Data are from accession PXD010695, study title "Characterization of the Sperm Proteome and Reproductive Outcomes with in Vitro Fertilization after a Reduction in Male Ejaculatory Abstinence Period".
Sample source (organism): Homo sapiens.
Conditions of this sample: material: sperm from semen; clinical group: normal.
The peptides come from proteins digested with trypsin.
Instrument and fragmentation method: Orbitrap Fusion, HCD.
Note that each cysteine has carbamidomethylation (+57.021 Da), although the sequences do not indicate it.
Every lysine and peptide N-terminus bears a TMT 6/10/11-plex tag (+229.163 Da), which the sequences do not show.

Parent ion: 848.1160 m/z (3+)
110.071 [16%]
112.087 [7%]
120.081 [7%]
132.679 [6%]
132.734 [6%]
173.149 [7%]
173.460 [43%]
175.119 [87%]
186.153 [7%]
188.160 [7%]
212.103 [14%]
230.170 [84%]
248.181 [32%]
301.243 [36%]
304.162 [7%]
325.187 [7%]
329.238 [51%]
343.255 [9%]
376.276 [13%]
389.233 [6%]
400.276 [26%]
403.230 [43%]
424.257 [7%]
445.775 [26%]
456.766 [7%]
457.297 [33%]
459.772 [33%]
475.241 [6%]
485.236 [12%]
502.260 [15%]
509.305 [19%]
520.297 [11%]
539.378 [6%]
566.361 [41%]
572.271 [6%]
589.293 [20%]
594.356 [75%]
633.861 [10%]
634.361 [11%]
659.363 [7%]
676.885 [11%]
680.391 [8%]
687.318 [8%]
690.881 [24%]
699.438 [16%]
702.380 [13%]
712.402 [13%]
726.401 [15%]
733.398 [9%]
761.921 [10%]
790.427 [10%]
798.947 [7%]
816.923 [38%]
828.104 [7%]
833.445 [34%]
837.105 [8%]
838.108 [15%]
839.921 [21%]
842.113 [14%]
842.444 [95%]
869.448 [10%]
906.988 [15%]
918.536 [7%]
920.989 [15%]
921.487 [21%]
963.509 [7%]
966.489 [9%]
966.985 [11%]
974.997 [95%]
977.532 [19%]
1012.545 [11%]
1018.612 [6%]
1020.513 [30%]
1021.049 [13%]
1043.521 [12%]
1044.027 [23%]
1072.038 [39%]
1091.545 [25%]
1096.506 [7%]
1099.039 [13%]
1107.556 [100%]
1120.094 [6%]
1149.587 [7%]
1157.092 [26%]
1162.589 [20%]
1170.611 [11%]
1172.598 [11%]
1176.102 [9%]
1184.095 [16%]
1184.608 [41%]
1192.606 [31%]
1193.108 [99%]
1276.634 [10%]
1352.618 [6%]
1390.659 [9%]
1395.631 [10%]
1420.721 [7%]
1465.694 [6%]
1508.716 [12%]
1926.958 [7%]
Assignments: no assignments
First choice: unknown
Measured neutral mass: 2541.326 Da